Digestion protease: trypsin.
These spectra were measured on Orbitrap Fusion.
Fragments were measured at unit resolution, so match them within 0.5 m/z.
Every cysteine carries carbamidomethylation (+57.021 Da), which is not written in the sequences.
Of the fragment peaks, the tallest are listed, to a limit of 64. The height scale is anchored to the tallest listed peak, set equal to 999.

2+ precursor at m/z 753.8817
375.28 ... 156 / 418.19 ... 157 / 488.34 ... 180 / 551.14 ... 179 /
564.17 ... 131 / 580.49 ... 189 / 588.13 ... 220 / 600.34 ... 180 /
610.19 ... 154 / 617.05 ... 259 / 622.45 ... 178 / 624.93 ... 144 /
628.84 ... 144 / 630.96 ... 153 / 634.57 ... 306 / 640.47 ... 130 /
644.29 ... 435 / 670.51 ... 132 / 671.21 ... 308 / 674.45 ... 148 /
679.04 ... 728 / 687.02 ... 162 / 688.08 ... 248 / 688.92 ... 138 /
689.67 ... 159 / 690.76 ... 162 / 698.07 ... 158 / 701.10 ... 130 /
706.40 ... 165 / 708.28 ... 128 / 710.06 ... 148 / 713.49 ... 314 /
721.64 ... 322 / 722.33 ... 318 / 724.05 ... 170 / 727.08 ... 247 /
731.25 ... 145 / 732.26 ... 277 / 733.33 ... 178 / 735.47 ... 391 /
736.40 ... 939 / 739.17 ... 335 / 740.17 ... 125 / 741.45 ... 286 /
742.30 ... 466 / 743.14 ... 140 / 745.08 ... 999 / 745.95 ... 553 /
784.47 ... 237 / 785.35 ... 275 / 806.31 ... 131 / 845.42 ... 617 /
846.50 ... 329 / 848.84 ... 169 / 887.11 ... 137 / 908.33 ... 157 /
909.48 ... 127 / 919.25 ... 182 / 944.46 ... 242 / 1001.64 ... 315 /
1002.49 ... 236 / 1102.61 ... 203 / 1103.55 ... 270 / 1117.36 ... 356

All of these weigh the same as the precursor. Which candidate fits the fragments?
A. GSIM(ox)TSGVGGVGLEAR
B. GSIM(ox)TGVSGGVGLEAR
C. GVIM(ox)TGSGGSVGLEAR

B = GSIM(ox)TGVSGGVGLEAR. Count the b and y ions that match: 8 for A, 10 for B and 5 for C.

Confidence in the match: very strong
Peaks accounted for: y3 (375.28); y4 (488.34); y6 (644.29); y9 (845.42); y11 (1001.64); y12 (1102.61); b9 (806.31); b8-H2O (731.25); y10 or b11-H2O (944.46); parent-H2O++ (745.08); y9 isotope (846.50); y11 isotope (1002.49)